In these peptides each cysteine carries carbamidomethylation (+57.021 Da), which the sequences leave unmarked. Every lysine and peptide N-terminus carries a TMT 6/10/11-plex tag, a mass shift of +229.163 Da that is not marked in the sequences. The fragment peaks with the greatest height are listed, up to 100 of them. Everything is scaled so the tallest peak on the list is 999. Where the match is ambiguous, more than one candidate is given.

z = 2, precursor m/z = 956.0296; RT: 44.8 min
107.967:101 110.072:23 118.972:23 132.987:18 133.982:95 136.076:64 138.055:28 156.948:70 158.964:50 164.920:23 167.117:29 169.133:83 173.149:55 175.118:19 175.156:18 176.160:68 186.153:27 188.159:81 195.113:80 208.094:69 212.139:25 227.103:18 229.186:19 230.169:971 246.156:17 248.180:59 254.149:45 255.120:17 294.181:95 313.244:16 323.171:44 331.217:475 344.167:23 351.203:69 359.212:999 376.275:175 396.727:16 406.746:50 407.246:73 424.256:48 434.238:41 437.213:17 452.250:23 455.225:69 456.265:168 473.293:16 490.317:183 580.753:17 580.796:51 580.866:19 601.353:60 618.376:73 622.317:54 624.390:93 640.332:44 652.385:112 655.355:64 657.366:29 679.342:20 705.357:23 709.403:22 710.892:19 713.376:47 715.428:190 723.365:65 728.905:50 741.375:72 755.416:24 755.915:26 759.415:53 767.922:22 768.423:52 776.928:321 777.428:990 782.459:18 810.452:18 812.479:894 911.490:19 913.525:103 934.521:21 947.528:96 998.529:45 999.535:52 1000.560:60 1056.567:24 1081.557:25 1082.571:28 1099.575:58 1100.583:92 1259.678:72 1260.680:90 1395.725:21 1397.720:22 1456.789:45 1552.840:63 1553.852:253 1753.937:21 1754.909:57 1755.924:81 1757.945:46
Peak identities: 376.275 is y(1) +K, 490.317 is y(2) +N, 618.376 is y(3) +Q, 715.428 is y(4) +P, 812.479 is y(5) +P, 913.525 is y(6) +T, 1000.560 is y(7) +S, 1259.678 is y(10) +GTT, 1552.840 is y(13) +PPV, 776.928 is y(13)²⁺, 359.212 is b(1) +E, 456.265 is b(2) +P, 652.385 is b(4) +PV, 709.403 is b(5) +G, 810.452 is b(6) +T, 911.490 is b(7) +T, 998.529 is b(8) +S, 1099.575 is b(9) +T, 473.293 is y(2)-NH3, 601.353 is y(3)-NH3, 767.922 is y(13)-H2O²⁺, 768.423 is y(13)-NH3²⁺, 1081.557 is b(9)-H2O, 331.217 is a(1), 624.390 is a(4), 782.459 is a(6), 947.528 is p-NH3²⁺, 167.117 is int(PP-CO), 195.113 is int(PP), 254.149 is int(PVG), 294.181 is int(PPV), 323.171 is int(PPQ), 351.203 is int(PPVG), 437.213 is int(PPQN), 452.250 is int(PPVGT), 230.169 is cleaved tag, 999.535 is b(8) M+1, 1260.680 is y(10) M+1
What it could be: {"EPPVGTTSTPPQNK": 0.99}
Chemical formula: C78[13C]8H141N19[15N]2O27
Backbone bonds with an ion: 12 of 13
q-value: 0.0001
Organism: Mus musculus
Measured neutral mass: 1910.045 Da
Residues the ladder does not order: P3-V4

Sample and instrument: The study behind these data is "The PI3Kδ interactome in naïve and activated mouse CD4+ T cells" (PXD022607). Taxon: Mus musculus. Streptavidin pull-down of p110δ-AviTag or control from lysates; in-gel trypsin digestion; TMT10plex labelling; high-pH reversed-phase fractionation; nLC-MS/MS on Q Exactive Plus with HCD. Recorded for this sample: material: CD4+ T cell blasts; extract: streptavidin affinity purification; mixed: p110δ-AviTag vs control pull-down, unstimulated vs TCR-stimulated. Enzymatic digestion was performed using trypsin. Spectra were recorded on Q Exactive Plus using HCD fragmentation.